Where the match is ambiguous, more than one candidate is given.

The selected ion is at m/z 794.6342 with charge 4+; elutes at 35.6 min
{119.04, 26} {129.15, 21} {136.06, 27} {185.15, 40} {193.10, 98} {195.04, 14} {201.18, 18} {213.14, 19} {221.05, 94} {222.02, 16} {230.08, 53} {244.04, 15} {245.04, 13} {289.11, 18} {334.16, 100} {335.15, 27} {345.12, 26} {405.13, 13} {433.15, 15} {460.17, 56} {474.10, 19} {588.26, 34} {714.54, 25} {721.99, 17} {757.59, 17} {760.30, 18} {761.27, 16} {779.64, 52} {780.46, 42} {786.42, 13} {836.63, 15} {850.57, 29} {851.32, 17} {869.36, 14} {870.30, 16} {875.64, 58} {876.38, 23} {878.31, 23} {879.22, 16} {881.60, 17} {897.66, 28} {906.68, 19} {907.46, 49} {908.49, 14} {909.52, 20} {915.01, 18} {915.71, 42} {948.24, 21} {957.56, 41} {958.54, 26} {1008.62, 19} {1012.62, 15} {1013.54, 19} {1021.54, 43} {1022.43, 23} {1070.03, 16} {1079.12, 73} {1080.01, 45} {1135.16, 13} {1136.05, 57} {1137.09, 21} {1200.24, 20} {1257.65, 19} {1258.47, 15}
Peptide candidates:
1) GYLVTQDELDQTLEQFKEMFGDKPSEK [near certain]
Chemical formula: C140H215N33O49S | Theoretical neutral mass: 3174.5067 Da | Error: +0.3 ppm | Bond coverage: 16 of 26
Fragment ions: {"y1-H2O": 129.15, "Y immonium": 136.06, "a2": 193.10, "b2": 221.05, "b3": 334.16, "y3-H2O": 345.12, "b4": 433.15, "y4": 460.17, "y5": 588.26, "y12++": 721.99, "y19+++": 757.59, "y7": 760.30, "y14++": 850.57, "y22+++": 881.60, "y8": 907.46, "y8 M+1": 908.49, "y16++": 957.56, "y17-H2O++": 1012.62, "y17++": 1021.54, "y18++": 1079.12, "b19++": 1135.16, "y19++": 1136.05, "y20++": 1200.24, "y21++": 1257.65}

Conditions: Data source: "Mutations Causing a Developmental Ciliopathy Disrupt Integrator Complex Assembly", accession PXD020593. Organisms in this study: Drosophila melanogaster and Homo sapiens. Experimental condition: strain: S2. Digestion was done with trypsin. Instrument used: Orbitrap Fusion. The fragment scans are low resolution (about ±0.5 m/z).